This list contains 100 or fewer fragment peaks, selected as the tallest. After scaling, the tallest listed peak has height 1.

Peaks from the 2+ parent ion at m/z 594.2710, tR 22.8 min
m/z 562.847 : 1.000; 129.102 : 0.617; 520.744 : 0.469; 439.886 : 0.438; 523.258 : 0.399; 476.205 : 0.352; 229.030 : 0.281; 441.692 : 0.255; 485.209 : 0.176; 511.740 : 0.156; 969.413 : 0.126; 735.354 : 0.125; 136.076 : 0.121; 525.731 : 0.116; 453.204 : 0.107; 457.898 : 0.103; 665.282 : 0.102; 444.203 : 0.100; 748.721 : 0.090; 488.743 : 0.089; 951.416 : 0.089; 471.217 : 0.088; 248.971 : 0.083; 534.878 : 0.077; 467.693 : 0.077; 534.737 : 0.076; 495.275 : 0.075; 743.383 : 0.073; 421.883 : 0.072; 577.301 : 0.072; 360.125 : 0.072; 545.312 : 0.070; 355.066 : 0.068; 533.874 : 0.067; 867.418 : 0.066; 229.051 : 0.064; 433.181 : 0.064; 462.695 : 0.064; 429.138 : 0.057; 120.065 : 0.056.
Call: KEQHPDM(+15.99)SVT
Match probability: 99%
Bond coverage: 5 of 9
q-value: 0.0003
Order taken from the database: K1-H4, P5-D6
Peak assignments: b_4 (523.26) | b_8-H2O++ (476.21) | b_7++ (441.69) | b_8++ (485.21) | b_8 (969.41) | b_6 (735.35) | b_9-H2O++ (525.73) | y_4 (453.20) | y_6 (665.28) | b_8-H2O (951.42) | b_9++ (534.74) | internal-PDM(+15.99) (360.13) | b_7-NH3++ (433.18) | y_1 (120.07)

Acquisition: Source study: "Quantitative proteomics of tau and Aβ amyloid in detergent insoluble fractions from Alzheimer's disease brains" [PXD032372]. Organism: Homo sapiens. Conditions of this sample: material: frontal cortex; clinical group: Alzheimer's disease. Digestion was done with Lys-N. The fragmentation method was HCD, and the measurements were made on Orbitrap Eclipse.